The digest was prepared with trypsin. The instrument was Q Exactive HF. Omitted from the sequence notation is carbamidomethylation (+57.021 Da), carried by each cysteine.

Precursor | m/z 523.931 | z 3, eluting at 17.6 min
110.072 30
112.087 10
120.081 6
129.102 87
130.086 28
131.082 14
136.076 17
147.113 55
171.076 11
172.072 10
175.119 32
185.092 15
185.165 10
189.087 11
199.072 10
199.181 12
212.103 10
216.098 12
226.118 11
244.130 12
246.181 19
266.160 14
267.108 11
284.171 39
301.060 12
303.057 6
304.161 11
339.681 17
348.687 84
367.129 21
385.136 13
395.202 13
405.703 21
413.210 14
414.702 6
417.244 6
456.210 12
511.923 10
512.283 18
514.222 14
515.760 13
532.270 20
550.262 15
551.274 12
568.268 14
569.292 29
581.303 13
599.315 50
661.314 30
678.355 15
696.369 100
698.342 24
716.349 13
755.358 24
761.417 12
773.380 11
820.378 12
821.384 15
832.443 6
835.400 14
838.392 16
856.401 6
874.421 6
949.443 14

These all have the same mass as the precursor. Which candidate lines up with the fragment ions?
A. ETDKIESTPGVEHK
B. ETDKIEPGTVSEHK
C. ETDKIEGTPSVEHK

Option C, ETDKIEGTPSVEHK. Series b and y, matched ions: 5 for A, 5 for B and 9 for C.

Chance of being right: 99%
Marked peaks:
ion	m/z
immonium H	110.072
y1-H2O+	129.102
y1-NH3+	130.086
y1+	147.113
internal PS	185.092
internal DK	244.130
y2-H2O+	266.160
internal EH	267.108
y2+	284.171
y6-H2O++	339.681
y6++	348.687
y3-H2O+	395.202
y3+	413.210
b4-H2O+	456.210
y4+	512.283
internal PSVEH	550.262
b5-H2O+	569.292
y5-H2O+	581.303
y5+	599.315
y6-H2O+	678.355
y6+	696.369
b6-H2O+	698.342
b6+	716.349
b7-H2O+	755.358
b8-H2O+	856.401
b8+	874.421